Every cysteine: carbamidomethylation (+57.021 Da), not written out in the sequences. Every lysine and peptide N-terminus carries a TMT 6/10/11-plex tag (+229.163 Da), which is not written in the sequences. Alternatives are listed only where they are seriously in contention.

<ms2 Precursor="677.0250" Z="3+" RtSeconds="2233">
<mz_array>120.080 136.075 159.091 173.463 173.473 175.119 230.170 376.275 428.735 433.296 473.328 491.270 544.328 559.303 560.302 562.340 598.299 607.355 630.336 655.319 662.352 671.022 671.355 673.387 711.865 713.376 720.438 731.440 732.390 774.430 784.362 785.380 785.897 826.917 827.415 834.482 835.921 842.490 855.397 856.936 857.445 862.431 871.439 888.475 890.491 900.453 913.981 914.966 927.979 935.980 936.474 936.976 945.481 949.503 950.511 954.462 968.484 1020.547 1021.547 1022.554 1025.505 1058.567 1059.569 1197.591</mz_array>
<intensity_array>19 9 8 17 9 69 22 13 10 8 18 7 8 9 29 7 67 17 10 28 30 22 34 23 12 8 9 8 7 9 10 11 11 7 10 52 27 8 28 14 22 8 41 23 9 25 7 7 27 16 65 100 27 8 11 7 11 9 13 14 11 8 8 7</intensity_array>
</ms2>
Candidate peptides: no confident match
Measured neutral mass: 2028.053 Da

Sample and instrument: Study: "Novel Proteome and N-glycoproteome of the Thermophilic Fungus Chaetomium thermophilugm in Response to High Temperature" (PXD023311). Biological source: Thermochaetoides thermophila. Experimental condition: strain: CGMCC 3.17990; material: mycelium; medium: CCM medium; time: 3 days growth; temperature: 30, 50 and 55 °C mixed in one TMT set; fraction: 16. Protein digestion was performed with trypsin. Instrument: Q Exactive Plus (fragmentation by HCD).